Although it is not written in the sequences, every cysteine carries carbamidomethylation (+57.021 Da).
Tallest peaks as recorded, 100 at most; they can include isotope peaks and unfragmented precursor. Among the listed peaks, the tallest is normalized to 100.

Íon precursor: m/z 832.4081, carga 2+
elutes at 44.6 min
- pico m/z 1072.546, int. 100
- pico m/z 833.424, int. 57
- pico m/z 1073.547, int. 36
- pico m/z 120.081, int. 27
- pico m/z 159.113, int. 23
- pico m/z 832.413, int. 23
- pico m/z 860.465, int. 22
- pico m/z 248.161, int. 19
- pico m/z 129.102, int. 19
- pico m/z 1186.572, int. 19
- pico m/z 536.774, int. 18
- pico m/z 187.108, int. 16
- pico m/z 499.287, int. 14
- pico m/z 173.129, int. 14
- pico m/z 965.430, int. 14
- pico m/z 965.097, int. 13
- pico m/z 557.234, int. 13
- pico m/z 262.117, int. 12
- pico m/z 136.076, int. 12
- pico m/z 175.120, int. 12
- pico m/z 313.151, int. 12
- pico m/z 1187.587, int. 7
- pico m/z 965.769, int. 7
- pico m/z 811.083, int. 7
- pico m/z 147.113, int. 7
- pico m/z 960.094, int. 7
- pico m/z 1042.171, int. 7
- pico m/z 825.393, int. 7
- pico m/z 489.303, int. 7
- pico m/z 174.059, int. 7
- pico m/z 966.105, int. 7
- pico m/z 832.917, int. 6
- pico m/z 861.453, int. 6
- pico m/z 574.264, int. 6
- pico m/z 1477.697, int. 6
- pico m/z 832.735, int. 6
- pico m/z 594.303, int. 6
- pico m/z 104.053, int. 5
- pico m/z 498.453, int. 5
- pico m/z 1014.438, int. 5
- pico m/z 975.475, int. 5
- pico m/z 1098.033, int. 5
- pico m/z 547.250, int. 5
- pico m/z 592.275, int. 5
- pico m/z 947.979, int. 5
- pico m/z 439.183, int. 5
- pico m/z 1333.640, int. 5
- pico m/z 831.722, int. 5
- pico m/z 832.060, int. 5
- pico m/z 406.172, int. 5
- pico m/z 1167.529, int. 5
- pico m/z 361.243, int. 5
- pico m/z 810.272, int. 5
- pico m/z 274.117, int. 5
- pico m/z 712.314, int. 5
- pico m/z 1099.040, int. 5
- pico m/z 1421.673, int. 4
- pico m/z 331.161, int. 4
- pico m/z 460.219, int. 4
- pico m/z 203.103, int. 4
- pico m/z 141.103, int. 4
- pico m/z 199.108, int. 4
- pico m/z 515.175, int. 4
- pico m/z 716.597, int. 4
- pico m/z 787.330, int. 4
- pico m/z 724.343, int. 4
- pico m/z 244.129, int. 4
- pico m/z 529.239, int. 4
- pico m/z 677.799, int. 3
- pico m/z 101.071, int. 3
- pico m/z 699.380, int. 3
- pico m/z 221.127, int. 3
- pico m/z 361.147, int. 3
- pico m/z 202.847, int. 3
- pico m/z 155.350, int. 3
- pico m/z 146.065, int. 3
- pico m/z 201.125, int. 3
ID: SVGSFNPN(deam)GWQQITK 95%
Monoisotopic mass: 1662.8002 Da; Share of listed intensity explained: 51%; Protein's organism: Homo sapiens; Neutral mass: 1662.802 Da
Fragment assignments:
- immonium Q, 101.071
- immonium F, 120.081
- y1-H2O, 129.102
- y1, 147.113
- a2, 159.113
- b2, 187.108
- b3, 244.129
- y2, 248.161
- int. FN, 262.117
- b4-H2O, 313.151
- b4, 331.161
- y3, 361.243
- int. GSFN, 406.172
- b5-H2O, 460.219
- y4, 489.303
- y9(2+), 536.774
- b6-H2O, 574.264
- b6, 592.275
- b8-NH3, 787.330
- y7, 860.465
- y8, 975.475
- y9, 1072.546
- y9 iso1, 1073.547
- y10, 1186.572
- y11, 1333.640
- y13, 1477.697

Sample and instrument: The sample was prepared from Homo sapiens. Conditions of this sample: strain: HEK293T; medium: DMEM with 10% fetal calf serum and 2 mM glutamine; method: Q Exactive, HCD, label-free. Proteins were digested with trypsin. The data were collected using HCD fragmentation.